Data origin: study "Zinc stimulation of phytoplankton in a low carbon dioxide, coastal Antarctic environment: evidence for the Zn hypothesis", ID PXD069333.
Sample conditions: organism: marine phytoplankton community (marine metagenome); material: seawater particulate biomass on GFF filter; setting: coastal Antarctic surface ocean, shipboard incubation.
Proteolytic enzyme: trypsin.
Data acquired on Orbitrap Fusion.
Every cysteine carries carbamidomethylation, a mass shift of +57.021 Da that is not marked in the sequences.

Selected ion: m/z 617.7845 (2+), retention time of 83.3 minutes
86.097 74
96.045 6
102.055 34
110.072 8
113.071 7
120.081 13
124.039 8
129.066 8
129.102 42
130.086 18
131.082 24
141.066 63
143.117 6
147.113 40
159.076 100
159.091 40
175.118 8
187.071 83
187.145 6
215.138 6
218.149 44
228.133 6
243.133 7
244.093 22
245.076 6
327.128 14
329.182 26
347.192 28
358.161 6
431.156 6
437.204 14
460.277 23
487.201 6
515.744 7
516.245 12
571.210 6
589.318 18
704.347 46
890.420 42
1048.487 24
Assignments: 147.113 -> y1; 218.149 -> y2; 347.192 -> y3; 460.277 -> y4; 589.318 -> y5; 704.347 -> y6; 890.420 -> y7; 1048.487 -> y9; 187.071 -> b2; 244.093 -> b3; 129.102 -> y1-H2O; 130.086 -> y1-NH3; 329.182 -> y3-H2O; 437.204 -> y7-NH3 2+; 515.744 -> y9-H2O 2+; 327.128 -> b4-H2O; 159.076 -> a2; 215.138 -> int(EI-CO); 243.133 -> int(EI); 245.076 -> int(DE); 358.161 -> int(DEI); 431.156 -> int(WDE); 487.201 -> int(DEIE); 86.097 -> imm(L/I); 102.055 -> imm(E); 159.091 -> imm(W)
Assignment: GEGTWDEIEAK - 99%
Theoretical neutral mass: 1233.5513 Da; Bond coverage: 9 of 10; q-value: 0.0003; Residues whose order the peaks leave open: G1-E2